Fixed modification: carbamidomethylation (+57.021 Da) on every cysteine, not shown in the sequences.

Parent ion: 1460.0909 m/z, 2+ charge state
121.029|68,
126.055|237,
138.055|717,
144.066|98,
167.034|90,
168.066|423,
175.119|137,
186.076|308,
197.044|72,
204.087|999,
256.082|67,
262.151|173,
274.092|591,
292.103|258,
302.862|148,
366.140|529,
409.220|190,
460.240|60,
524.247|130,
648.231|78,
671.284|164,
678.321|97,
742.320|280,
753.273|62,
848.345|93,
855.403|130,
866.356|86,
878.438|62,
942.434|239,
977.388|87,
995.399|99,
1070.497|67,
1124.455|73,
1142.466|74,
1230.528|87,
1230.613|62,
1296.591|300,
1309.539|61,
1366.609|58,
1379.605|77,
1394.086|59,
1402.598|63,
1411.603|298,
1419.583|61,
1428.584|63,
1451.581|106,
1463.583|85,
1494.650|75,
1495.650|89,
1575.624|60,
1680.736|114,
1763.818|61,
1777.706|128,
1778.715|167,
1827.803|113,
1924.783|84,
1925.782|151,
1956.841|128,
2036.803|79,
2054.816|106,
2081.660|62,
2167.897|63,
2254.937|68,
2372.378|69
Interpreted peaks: 175.12 = y1; 262.15 = y2; 409.22 = y3; 524.25 = y4; 671.28 = y5; 742.32 = y6; 855.40 = y7; 942.43 = y8; 1070.50 = y9; 1296.59 = y11; 1463.58 = y12; 1777.71 = y15; 1924.78 = y16; 753.27 = b7; 866.36 = b8; 995.40 = b9; 1142.47 = b10; 678.32 = y6-CH4SO; 878.44 = y8-CH4SO; 1494.65 = y13-H3PO4; 2036.80 = y17-NH3; 648.23 = b6-H2O; 848.35 = b8-H2O; 977.39 = b9-H2O; 1124.46 = b10-H2O; 1309.54 = b12-H2O; 1451.58 = prec-NH3^2; 1495.65 = y13-H3PO4 isotope; 1778.72 = y15 isotope; 1925.78 = y16 isotope
Putative peptide: SEQSSM(+15.99)SIEFGQES(+79.97)PEQSLAM(+15.99)DFSR
Estimated probability: 0.99
Close rivals: none
Modifications: oxidation on M6, phosphorylation on S14 and oxidation on M21 | Calculated mass: 2918.1624 Da | Precursor error: +1.7 ppm | Backbone bonds with an ion: 15 of 24 | Source protein: Microtubule-associated protein 1B (MAP1B, P46821) | Position in protein: 1640-1664 | Species: Homo sapiens | Order not shown by the fragments: S1-S7, G11-E13, P15-E16

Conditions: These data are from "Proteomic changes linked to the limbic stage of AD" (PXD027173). Sample from Homo sapiens. Sample conditions: material: brain tissue, entorhinal cortex; clinical group: Alzheimer's disease (Braak stage III-IV); extract: Fe(III)-IMAC phosphopeptide enrichment. For digestion, trypsin was used. Fragment spectra were generated by HCD and measured on Q Exactive HF.